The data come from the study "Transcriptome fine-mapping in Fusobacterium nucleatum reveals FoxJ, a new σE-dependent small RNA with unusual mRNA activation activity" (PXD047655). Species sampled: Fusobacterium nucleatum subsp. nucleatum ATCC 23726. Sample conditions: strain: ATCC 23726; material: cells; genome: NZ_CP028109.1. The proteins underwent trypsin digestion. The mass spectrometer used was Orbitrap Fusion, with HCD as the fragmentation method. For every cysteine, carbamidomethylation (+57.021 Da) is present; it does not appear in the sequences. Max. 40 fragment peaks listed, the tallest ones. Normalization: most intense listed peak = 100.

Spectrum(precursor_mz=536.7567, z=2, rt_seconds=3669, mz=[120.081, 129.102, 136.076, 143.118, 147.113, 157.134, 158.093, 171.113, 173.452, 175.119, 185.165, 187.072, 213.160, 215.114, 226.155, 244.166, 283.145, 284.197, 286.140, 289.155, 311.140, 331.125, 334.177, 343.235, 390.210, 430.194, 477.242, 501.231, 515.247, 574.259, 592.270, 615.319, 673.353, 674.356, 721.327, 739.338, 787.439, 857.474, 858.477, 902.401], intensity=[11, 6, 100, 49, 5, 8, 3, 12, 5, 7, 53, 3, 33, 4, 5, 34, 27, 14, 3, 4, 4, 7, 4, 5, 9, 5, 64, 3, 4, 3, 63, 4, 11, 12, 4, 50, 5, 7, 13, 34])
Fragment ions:
ion	m/z
y1 +R	175.12
y4 +GTG	390.21
y5 +S	477.24
y6 +D	592.27
y7 +F	739.34
y8 +Y	902.40
b2 +GI	171.11
b3 +Y	334.18
y1-NH3	158.09
y2-NH3	215.11
y6-H2O	574.26
y7-H2O	721.33
a2	143.12
YF-CO internal	283.15
YF internal	311.14
F immonium	120.08
Y immonium	136.08
Call: GIYFDSGTGR (99%)
PTMs: none
Molecular formula: C47H69N13O16
Share of listed intensity explained: 64%
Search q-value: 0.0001
Protein: Ribonuclease H1 N-terminal domain-containing protein (HMPREF0397_0074, D5RA39)
Precursor neutral mass: 1071.499 Da
Probable second peptide in the scan: IVAIGSGEVPK/2 at m/z 535.32, with y1 147.11, b2 213.16, y2 244.17, b3 284.20, y3 343.24, y7 673.35, y9 857.47